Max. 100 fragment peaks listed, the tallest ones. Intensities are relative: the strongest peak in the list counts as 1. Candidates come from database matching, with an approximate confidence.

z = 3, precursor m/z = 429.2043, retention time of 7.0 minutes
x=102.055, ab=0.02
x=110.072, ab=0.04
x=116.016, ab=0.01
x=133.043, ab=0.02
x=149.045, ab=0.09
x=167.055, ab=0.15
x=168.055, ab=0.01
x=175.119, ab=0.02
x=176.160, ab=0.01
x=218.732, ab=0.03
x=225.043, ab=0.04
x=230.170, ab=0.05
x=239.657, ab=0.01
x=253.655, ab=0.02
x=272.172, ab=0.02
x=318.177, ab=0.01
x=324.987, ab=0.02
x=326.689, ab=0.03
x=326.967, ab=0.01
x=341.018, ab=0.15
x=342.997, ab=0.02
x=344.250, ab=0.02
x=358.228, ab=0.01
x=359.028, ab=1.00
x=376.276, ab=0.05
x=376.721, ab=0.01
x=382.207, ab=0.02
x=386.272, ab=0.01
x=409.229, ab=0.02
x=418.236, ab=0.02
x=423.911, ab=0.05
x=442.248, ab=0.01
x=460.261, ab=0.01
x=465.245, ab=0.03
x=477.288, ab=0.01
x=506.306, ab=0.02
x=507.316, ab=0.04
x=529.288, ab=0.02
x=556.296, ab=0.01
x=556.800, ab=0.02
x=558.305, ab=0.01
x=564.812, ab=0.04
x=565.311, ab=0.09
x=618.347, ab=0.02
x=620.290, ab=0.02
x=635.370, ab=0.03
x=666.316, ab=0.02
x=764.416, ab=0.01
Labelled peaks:
whole tag	230.170
immonium H	110.072
y2	272.172
b3	620.290
y1	175.119
y5	666.316
immonium C(cam)	133.043
y3	409.229
immonium E	102.055
b2	460.261
b2-H2O	442.248
Assignment: (+229.16)-ETC(+57.02)PC(+57.02)HPR, 90%
Modified residues: a TMT 6/10/11-plex tag on the N-terminus, carbamidomethylation on C3 and carbamidomethylation on C5 | Formula: C49[13C]4H85N16[15N]O16S2 | Matched intensity: 10% | Backbone bonds with an ion: 5 of 7 | Species: Rattus norvegicus | Precursor neutral mass: 1284.591 Da

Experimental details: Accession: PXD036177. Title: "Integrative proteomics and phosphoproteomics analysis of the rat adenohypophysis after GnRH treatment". Material from Rattus norvegicus was analysed. Recorded for this sample: material: adenohypophysis; multiplexed conditions: negative control and GnRH (gonadorelin) treated. Proteolysis was carried out with trypsin. MS2 spectra: HCD, acquired on Q Exactive HF.